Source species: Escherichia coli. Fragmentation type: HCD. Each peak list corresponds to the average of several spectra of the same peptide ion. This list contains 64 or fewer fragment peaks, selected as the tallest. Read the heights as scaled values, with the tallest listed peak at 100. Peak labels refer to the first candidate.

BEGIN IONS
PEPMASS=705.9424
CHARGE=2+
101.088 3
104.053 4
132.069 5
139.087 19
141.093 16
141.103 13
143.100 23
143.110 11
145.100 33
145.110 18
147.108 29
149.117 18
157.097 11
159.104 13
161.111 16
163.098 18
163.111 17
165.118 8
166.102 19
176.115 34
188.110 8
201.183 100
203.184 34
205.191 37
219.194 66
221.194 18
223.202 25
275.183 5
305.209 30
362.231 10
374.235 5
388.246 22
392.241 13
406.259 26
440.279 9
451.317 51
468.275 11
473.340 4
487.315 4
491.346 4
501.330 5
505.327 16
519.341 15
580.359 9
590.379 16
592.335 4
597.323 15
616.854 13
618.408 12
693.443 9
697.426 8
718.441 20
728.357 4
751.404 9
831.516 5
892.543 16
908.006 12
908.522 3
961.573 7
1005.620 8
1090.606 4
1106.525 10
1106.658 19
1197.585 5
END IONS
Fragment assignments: 305.209 is tag ion, 406.259 is b1, 451.317 is y1, 491.346 is a2, 501.330 is b2-H2O, 519.341 is b2, 580.359 is y2, 590.379 is b3, 693.443 is y3, 697.426 is parent-NH3++, 718.441 is b4, 831.516 is b5, 892.543 is y5, 1005.620 is y6
Candidates:
1. [iTRAQ8plex]-TIAQLEK[iTRAQ8plex], 99%
Formula: C49[13C]14H111N15[15N]2O18; From protein: Glyoxylate/hydroxypyruvate reductase A (ghrA, P75913); Protein positions: 292-298; Organism: Escherichia coli; Order not shown by the fragments: none